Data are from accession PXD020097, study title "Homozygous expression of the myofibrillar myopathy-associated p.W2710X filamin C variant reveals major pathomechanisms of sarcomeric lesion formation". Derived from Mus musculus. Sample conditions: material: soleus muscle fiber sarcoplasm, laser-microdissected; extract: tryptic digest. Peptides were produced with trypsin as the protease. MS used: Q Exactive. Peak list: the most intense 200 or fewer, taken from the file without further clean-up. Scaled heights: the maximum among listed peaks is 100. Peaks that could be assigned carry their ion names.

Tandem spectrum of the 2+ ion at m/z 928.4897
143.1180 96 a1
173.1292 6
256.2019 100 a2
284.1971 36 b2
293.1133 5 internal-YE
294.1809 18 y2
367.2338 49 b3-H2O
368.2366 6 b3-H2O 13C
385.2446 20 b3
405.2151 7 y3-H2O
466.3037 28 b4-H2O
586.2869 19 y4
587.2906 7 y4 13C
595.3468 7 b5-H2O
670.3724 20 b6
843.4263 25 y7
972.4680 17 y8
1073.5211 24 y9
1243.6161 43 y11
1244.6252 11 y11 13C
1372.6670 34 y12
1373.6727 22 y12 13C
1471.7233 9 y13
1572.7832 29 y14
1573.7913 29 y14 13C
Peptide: [+57.0215]-ILTVEGLTEGSLYEFK
Probability: 0.65
Measured neutral mass: 1854.965 Da